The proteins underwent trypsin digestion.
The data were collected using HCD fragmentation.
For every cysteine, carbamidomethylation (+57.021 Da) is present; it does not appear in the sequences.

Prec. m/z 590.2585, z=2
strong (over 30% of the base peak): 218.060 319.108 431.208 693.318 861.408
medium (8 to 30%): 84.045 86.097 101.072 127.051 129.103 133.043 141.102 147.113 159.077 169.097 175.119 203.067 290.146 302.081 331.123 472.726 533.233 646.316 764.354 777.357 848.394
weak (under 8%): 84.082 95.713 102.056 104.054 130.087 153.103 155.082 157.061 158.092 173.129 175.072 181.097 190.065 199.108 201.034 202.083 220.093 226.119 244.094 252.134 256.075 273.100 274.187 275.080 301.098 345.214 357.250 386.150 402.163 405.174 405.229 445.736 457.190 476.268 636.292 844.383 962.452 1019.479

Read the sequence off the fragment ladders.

For precursor m/z 590.2585 and charge 2+: neutral mass 1178.502 Da.

Reading the y ions from the C-terminus, with water plus a proton (19.018) as the start:
y1 175.119: +156.101 = R
y2 274.187: +99.068 = V
y3 405.229: +131.042 = M
y4 476.268: +71.039 = A
y5 636.292: +160.024 = C(+57.02)
y6 693.318: +57.026 = G
y7 764.354: +71.036 = A
y8 861.408: +97.054 = P
y9 962.452: +101.044 = T
y10 1019.479: +57.027 = G
Mass difference, last y ion to MH+: 160.03 = C(+57.02)

b ladder (N-terminus first), start = proton (1.007):
b2 218.060: +217.053 = a gap that could be C(+57.02) + G
b3 319.108: +101.048 = T

The assignment is CGTPAGCAMVR, and calculation gives its mass as 1178.499 Da.

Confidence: secure
Fragment ions: 104.054 -> immonium M, 133.043 -> a1, 141.102 -> internal PA-CO, 158.092 -> y1-NH3, 159.077 -> internal GT, 169.097 -> internal PA, 175.119 -> y1, 181.097 -> internal TP-H2O, 190.065 -> a2, 199.108 -> internal TP, 218.060 -> b2, 226.119 -> internal PAG, 274.187 -> y2, 301.098 -> b3-H2O, 319.108 -> b3, 386.150 -> internal PAGC, 405.229 -> y3, 431.208 -> y8++, 457.190 -> internal PAGCA, 472.726 -> y9-H2O++, 476.268 -> y4, 636.292 -> y5, 693.318 -> y6, 764.354 -> y7, 844.383 -> y8-NH3, 861.408 -> y8, 962.452 -> y9, 1019.479 -> y10